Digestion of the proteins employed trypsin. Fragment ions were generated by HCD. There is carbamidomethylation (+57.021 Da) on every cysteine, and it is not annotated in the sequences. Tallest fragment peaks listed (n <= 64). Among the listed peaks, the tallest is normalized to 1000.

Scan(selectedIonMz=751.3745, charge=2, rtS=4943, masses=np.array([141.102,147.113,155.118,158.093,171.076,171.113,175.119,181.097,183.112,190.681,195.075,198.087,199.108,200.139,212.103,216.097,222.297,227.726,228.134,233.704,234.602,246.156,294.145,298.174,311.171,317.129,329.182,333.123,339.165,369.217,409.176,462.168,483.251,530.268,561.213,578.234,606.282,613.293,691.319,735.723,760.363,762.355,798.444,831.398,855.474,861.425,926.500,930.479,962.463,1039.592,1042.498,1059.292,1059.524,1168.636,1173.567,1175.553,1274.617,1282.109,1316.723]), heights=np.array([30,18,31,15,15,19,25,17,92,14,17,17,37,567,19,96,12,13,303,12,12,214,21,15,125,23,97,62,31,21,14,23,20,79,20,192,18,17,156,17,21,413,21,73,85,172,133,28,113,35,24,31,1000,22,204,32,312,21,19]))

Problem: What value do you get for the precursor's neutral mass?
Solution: Computed: 1500.734 Da. Method: (m/z − 1.00728) × 2.

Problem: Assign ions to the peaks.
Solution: y(1)+ 175.119, y(2)+ 246.156, y(5)+ 578.234, y(6)+ 691.319, y(7)+ 762.355, y(8)+ 861.425, y(10)+ 1059.524, y(10)++ 530.268, y(11)+ 1173.567, y(12)+ 1274.617, b(2)+ 228.134, b(3)+ 329.182, y(1)-NH3+ 158.093, y(5)-NH3+ 561.213, y(10)-NH3+ 1042.498, b(3)-H2O+ 311.171, a(2)+ 200.139, internal-VA 171.113, internal-PT-H2O 181.097, internal-TN-H2O 198.087, internal-PT 199.108, internal-NP 212.103, internal-TN 216.097, internal-PTV 298.174

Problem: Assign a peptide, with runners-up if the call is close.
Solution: NITNPTVALGCDAR 99%